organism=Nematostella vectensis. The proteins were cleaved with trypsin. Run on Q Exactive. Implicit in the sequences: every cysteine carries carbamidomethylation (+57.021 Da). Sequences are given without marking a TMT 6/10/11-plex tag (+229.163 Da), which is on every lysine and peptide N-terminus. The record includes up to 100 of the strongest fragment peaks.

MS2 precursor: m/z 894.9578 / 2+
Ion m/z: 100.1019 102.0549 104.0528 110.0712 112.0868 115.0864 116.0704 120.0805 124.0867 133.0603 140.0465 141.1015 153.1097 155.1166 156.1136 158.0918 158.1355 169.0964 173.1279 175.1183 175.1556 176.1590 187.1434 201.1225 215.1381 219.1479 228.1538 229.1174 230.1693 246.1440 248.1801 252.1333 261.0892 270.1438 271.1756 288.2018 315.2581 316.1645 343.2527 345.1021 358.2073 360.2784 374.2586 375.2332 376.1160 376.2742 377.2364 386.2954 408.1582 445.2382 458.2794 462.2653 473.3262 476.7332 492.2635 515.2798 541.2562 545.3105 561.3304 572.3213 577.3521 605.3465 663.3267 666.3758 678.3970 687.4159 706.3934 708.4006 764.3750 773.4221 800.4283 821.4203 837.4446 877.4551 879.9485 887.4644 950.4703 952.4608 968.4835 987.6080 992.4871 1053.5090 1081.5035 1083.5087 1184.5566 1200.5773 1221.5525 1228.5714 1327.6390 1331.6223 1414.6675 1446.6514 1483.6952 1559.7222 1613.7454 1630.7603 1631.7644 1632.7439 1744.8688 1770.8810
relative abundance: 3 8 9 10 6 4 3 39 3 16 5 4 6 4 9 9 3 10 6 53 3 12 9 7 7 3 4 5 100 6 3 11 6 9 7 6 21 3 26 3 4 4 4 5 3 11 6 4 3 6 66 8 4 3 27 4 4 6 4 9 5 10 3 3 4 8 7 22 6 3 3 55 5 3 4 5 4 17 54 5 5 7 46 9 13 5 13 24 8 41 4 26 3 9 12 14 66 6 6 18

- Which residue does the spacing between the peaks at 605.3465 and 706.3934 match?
  For a gap of 101.0469, the match is threonine (T), with residue mass 101.0477.

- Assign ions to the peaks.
  102.05 [immonium E]; 104.05 [immonium M]; 112.09 [immonium R-NH3]; 120.08 [immonium F]; 158.09 [y1-NH3]; 173.13 [internal SL-CO]; 175.12 [y1]; 201.12 [internal SL]; 230.17 [cleaved tag]; 261.09 [internal ME]; 271.18 [y2-NH3]; 288.20 [y2]; 315.26 [a1]; 343.25 [b1]; 358.21 [y3-NH3]; 375.23 [y3]; 376.12 [internal DME]; 408.16 [internal MEF]; 445.24 [y4-NH3]; 458.28 [b2]; 462.27 [y4]; 561.33 [y5]; 577.35 [a3]; 605.35 [b3]; 678.40 [a4]; 706.39 [b4]; 708.40 [y6]; 821.42 [b5]; 837.44 [y7]; 950.47 [y8-H2O]; 952.46 [b6]; 968.48 [y8]; 1053.51 [a7]; 1081.50 [b7]; 1083.51 [y9]; 1184.56 [y10]; 1200.58 [a8]; 1228.57 [b8]; 1327.64 [b9]; 1331.62 [y11]; 1414.67 [b10]; 1446.65 [y12]; 1483.70 [b11-H2O]

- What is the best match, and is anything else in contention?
  LDFTDMEFVSSLR, secure

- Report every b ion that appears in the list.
  b1, b2, b3, b4, b5, b6, b7, b8, b9 and b10.

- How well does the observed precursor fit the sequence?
  The m/z calculates to 894.9556, so the error is +2.4 ppm.

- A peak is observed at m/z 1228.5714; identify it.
  The peak at m/z 1228.5714 belongs to b8, i.e. the first 8 residues (LDFTDMEF), charge 1+.

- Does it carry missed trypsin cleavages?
  None present.